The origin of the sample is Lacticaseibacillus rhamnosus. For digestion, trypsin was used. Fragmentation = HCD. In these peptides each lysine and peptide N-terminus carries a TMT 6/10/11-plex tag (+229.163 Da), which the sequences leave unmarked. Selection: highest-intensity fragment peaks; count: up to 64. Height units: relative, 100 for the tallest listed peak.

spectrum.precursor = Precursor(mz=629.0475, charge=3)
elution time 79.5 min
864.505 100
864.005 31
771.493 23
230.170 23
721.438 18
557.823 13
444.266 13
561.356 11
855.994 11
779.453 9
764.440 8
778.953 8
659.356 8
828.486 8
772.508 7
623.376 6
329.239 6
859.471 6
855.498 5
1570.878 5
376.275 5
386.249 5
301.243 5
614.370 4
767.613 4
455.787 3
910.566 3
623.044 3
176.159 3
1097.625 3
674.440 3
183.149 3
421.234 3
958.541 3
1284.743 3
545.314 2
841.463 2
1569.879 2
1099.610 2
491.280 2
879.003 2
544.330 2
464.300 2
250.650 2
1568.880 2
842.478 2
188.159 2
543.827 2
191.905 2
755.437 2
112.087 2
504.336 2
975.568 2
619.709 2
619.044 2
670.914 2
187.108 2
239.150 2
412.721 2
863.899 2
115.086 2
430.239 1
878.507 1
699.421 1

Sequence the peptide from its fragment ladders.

The precursor m/z of 629.0475 at charge 3+ translates to a neutral mass of 1884.121 Da.

y ions, from the C-terminus, starting at water plus a proton (19.018):
y1 376.275: +357.257 = K(+229.16)
y2 504.336: +128.061 = Q
y3 561.356: +57.020 = G
y4 674.440: +113.084 = L/I
y5 771.493: +97.053 = P
Taking the last y ion from MH+ leaves 1113.63 = a gap, left open

Series: b; read from: N-terminus; start: a proton (1.007):
b1 329.239: +328.232 = V with the terminal +229.16
b2 444.266: +115.027 = D
b3 545.314: +101.048 = T
b4 659.356: +114.042 = N
b6 859.471: +200.115 = a gap that could be L/I + S, or T + V
b7 958.541: +99.070 = V

Given the precursor mass, the b ion at 958.541 and the y ion at 771.493 break bonds that are 156.10 apart: R

Partial sequence: VDTN[200.115 Da]VRPLGQK. Any L could be I.

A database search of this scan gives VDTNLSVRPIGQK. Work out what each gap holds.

200.115 = LS (calculated 200.116)
Whole peptide: calculated 1884.120 Da, measured 1884.121.

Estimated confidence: near certain
Peak assignments: 771.493 (y5) | 230.170 (tag ion) | 721.438 (y11^2) | 557.823 (b8^2) | 444.266 (b2) | 561.356 (y3) | 779.453 (y12^2 isotope) | 778.953 (y12^2) | 659.356 (b4) | 623.376 (prec-17^3) | 329.239 (b1) | 859.471 (b6) | 376.275 (y1) | 386.249 (y5^2) | 301.243 (a1) | 455.787 (y6-17^2) | 910.566 (y6-17) | 623.044 (prec-18^3) | 1097.625 (b8-17) | 674.440 (y4) | 958.541 (b7) | 545.314 (b3) | 841.463 (b6-18) | 544.330 (y3-17) | 464.300 (y6^2) | 755.437 (b12^2) | 112.087 (immonium R-17) | 504.336 (y2) | 670.914 (y10^2)